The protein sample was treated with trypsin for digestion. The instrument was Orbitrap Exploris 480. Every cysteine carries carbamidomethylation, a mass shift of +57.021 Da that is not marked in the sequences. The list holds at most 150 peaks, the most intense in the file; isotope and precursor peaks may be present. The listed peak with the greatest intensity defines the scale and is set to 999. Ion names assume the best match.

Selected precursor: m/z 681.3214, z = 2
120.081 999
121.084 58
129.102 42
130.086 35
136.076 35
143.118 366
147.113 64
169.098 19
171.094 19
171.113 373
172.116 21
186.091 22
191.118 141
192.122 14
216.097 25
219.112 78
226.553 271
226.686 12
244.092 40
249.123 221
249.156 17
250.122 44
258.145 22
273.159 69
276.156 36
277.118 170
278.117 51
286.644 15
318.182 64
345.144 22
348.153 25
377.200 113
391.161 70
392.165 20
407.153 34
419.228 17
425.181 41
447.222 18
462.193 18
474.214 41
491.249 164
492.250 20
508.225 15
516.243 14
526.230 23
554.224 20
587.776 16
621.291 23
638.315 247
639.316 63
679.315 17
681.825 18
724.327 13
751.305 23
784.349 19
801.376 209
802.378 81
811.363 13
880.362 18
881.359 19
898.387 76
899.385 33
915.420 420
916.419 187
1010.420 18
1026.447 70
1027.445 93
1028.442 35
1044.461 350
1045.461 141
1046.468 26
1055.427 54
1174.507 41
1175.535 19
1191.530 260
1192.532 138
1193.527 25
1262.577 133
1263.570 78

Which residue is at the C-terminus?
Lysine, K.

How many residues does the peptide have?
11 residues long.

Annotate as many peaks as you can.
147.113 [y1], 276.156 [y2], 377.200 [y3], 491.249 [y4], 638.315 [y5], 801.376 [y6], 915.420 [y7], 1044.461 [y8], 1191.530 [y9], 1262.577 [y10], 171.113 [b2], 318.182 [b3], 447.222 [b4], 724.327 [b6], 129.102 [y1-H2O], 130.086 [y1-NH3], 258.145 [y2-H2O], 474.214 [y4-NH3], 621.291 [y5-NH3], 784.349 [y6-NH3], 898.387 [y7-NH3], 1026.447 [y8-H2O], 1027.445 [y8-NH3], 1174.507 [y9-NH3], 143.118 [a2], 419.228 [a4], 191.118 [internal AF-CO], 216.097 [internal NT], 219.112 [internal AF], 244.092 [internal EN], 249.123 [internal FE-CO], 277.118 [internal FE], 348.153 [internal AFE], 391.161 [internal FEN], 407.153 [internal ENY], 425.181 [internal NYF], 526.230 [internal YFNT], 554.224 [internal FENY], 120.081 [imm. F], 136.076 [imm. Y], 121.084 [imm. F isotope], 172.116 [b2 isotope], 192.122 [internal AF-CO isotope], 392.165 [internal FEN isotope], 492.250 [y4 isotope], 639.316 [y5 isotope], 802.378 [y6 isotope], 899.385 [y7-NH3 isotope], 916.419 [y7 isotope], 1028.442 [y8-NH3 isotope], 1045.461 [y8 isotope], 1046.468 [y8 2nd isotope], 1192.532 [y9 isotope], 1193.527 [y9 2nd isotope], 1263.570 [y10 isotope]

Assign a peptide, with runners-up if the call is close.
VAFENYFNTEK (confidence 99%)